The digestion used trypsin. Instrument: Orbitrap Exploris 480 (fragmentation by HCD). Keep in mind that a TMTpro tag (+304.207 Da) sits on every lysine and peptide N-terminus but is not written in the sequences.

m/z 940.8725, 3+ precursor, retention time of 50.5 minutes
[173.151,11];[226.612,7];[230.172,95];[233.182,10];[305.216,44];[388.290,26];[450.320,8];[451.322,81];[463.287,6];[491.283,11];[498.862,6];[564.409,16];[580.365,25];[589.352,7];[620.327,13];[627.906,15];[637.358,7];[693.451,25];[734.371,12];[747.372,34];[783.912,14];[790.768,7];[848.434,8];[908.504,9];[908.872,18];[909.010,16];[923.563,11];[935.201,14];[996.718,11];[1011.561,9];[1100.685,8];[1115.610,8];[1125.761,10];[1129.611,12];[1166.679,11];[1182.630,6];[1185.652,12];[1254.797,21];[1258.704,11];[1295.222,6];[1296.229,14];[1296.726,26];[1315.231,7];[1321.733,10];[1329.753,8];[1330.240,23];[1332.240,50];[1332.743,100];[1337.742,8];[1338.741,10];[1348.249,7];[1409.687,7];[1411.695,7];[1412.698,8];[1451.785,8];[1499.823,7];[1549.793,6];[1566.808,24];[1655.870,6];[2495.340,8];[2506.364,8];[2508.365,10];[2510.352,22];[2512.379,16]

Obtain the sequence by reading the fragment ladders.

Precursor m/z 940.8725, charge 3+, neutral mass 2819.596 Da.

Beginning at water plus a proton (19.018), read the y ions from the C-terminus:
y1 451.322: +432.304 = K(+304.21)
y2 564.409: +113.087 = L/I
y3 996.718: +432.309 = K(+304.21)
y4 1125.761: +129.043 = E
y5 1254.797: +129.036 = E
Taking the last y ion from MH+ leaves 1565.81 = unidentified residues

b ions read from the N-terminal end; the starting point is a proton (1.007):
b? 491.283: +490.276 = maybe W, or A + D, or E + G, after taking off the terminal +304.21; order not shown
b? 620.327: +129.044 = E
b? 734.371: +114.044 = N
b? 1166.679: +432.308 = K(+304.21)
b? 1337.742: +171.063 = maybe G + N; order not shown
b? 1451.785: +114.043 = N
b? 1566.808: +115.023 = D

So far the sequence reads [490.276]ENK[171.063]NDEEKLK, with masses in place of the unread parts. L stands for leucine or isoleucine, which have the same mass.

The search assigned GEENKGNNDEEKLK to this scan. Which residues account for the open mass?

490.276 = [+304.2071]-GE (calculated 490.271)
171.063 = GN (calculated 171.064)
The whole peptide comes to 2819.577 Da, against 2819.596 measured.

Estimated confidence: secure
Annotation:
451.322 → y1
564.409 → y2
996.718 → y3
498.862 → y3 2+
1125.761 → y4
1254.797 → y5
627.906 → y5 2+
491.283 → b2
620.327 → b3
734.371 → b4
1166.679 → b5
1337.742 → b7
1451.785 → b8
1566.808 → b9
783.912 → b9 2+
848.434 → b10 2+
1185.652 → b13 2+
1549.793 → b9-NH3
463.287 → a2
935.201 → p-NH3 3+
305.216 → cleaved tag
1338.741 → b7 isotope